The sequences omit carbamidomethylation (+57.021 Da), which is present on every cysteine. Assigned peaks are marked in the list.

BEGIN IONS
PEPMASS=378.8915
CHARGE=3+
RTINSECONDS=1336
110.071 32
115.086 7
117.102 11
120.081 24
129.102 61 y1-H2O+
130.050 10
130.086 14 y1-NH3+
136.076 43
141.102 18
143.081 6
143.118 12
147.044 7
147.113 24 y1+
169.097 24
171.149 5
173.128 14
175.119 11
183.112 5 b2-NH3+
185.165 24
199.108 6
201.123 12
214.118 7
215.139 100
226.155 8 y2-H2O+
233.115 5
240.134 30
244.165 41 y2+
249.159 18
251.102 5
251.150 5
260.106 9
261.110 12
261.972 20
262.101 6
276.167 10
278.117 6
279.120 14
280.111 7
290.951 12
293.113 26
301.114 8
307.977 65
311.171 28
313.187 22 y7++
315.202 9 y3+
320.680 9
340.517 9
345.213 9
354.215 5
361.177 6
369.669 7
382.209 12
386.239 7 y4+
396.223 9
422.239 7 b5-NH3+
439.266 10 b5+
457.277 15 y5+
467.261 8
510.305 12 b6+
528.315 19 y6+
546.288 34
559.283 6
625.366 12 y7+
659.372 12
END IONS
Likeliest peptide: AKPAAAPAAAAPK - firm
Elemental formula: C51H87N15O14 | Calculated monoisotopic mass: 1133.6557 Da | Error: -2.7 ppm | Matched intensity: 25% | Cleavages seen: 8 of 12 | Protein match: Dihydrolipoyllysine-residue succinyltransferase component of 2-oxoglutarate dehydrogenase complex, mitochondrial (DLST, P11179) | Residues: 154-166 | Species: Bos taurus | Measured neutral mass: 1133.653 Da

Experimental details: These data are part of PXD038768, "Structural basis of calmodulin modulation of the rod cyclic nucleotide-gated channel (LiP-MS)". Sample origin: Bos taurus. Rod outer segments in LiP buffer, calmodulin titration, 5 min proteinase K or water, boiled, deoxycholate, TCEP/iodoacetamide, trypsin/Lys-C, C18 cleanup; Easy-nLC 1200 C18 120 min gradient, Orbitrap Exploris 480, 41-window DIA; pooled DDA for library. Conditions of this sample: material: rod outer segment membranes. Enzyme used for proteolysis: trypsin. Acquired on Orbitrap Exploris 480 with HCD.